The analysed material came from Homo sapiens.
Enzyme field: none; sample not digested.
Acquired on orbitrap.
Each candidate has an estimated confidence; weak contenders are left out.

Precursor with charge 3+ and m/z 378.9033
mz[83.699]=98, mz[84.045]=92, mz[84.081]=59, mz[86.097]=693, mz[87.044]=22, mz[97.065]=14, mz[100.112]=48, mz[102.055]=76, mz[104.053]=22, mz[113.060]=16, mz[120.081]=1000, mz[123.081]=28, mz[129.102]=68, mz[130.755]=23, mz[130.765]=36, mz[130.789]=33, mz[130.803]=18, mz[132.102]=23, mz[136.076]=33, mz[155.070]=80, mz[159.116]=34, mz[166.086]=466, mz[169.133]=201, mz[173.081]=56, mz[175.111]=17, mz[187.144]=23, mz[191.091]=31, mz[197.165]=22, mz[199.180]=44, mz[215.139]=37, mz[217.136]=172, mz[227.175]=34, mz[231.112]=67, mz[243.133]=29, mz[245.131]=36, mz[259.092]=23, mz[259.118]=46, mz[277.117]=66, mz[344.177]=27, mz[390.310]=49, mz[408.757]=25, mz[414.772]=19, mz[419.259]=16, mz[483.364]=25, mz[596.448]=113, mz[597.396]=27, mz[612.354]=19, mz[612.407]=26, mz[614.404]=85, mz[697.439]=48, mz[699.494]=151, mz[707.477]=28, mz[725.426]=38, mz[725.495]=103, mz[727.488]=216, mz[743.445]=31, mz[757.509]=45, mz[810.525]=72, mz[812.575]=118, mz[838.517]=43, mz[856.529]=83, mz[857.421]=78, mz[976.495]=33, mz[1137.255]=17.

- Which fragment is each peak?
    84.045 imm(E-18)
  84.081 imm(K-17)
  86.097 imm(L/I)
  102.055 imm(E)
  104.053 imm(M)
  120.081 imm(F)
  166.086 y1
  199.180 int(II-28)
  215.139 int(LE-28)
  217.136 a2
  227.175 int(II)
  243.133 int(LE)
  245.131 b2
  277.117 y2-18
  483.364 int(KKII)
  614.404 b5
  699.494 a6
  727.488 b6

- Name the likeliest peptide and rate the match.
  LMKKIILEF
Certainty: 95%

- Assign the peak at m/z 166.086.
  The annotation at m/z 166.086 is y1, which stands for the last residue (F), charge 1+.

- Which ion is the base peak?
  The signal at m/z 120.081 corresponds to imm(F), namely the immonium ion of phenylalanine.

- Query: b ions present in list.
  b2, b5 and b6.

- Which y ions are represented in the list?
  y1.